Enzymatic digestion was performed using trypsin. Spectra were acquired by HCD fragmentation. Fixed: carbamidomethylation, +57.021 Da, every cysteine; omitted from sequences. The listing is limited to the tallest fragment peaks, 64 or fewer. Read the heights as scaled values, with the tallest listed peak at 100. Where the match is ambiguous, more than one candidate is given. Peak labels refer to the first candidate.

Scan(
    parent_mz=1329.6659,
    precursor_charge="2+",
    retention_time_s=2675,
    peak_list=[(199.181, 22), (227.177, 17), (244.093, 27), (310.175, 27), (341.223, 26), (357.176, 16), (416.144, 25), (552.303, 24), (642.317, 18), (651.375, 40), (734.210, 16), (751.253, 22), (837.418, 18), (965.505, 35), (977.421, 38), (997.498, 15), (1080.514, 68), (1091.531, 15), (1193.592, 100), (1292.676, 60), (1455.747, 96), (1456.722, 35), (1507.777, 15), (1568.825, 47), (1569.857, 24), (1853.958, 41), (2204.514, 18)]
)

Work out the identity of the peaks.
310.175 (y2 +YK), 552.303 (y4 +EI), 651.375 (y5 +V), 965.505 (y8 +QGE), 1080.514 (y9 +D), 1193.592 (y10 +I), 1292.676 (y11 +V), 1455.747 (y12 +Y), 1568.825 (y13 +L), 1853.958 (y16 +GDL), 227.177 (b2 +II), 341.223 (b3 +N), 642.317 (b6 +EGD), 977.421 (b9 +YGD), 199.181 (a2), 244.093 (int NE), 357.176 (int INE), 416.144 (int NEGD)

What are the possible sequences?
IINEGDYGDLLYVIDQGEVEIYK
Conf.: near certain, 99%
Competing matches: none close

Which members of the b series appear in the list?
b2, b3, b6 and b9.

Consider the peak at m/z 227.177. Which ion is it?
The identity of the m/z 227.177 peak is b2: the first 2 residues (II), charge 1+.